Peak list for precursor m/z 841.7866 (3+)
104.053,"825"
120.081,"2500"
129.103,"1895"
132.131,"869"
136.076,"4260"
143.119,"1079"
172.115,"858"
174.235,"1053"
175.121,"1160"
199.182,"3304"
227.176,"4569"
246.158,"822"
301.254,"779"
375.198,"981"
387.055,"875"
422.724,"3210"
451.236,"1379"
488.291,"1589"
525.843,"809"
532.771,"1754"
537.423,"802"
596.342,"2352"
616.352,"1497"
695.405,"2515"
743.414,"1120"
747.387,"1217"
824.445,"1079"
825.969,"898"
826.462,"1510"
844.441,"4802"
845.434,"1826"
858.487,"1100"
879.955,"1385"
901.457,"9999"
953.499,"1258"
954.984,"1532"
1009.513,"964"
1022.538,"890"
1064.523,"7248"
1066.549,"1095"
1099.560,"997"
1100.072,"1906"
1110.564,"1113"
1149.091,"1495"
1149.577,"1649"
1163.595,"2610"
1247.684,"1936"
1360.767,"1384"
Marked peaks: 175.12 = y1, 246.16 = y2, 375.20 = y3, 488.29 = y4, 616.35 = y5, 747.39 = y6, 844.44 = y7, 422.72 = y7 2+, 901.46 = y8, 451.24 = y8 2+, 1064.52 = y9, 532.77 = y9 2+, 1163.60 = y10, 879.96 = y15 2+, 953.50 = y16 2+, 1099.56 = y18 2+, 1149.09 = y19 2+, 227.18 = b2, 1247.68 = b10, 1360.77 = b11, 1009.51 = b17-H2O 2+, 1066.55 = b18-NH3 2+, 199.18 = a2, 596.34 = internal-PKQEL, 104.05 = immonium M, 120.08 = immonium F, 136.08 = immonium Y
Putative peptide: LLVYEFPKQELVYGPMQIEAR (prob. 0.99)
Modifications: none | Theoretical neutral mass: 2522.3243 Da | Precursor mass error: +5.4 ppm | Explained intensity: 72% | Backbone bonds with an ion: 15 of 20 | Stretches of unproven order: Y4-E5, P7-E10

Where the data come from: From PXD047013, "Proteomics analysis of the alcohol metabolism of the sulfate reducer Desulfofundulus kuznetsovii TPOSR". This one is from Desulfofundulus sp. TPOSR. The sample: strain: TPOSR (DSM 110707); genome: GCF_011393055.1; material: cells; treatment: lactate (20 mM) as electron donor; time: mid-exponential phase. enzyme=trypsin. For these measurements the instrument was Orbitrap Exploris 480 and fragmentation was done by HCD.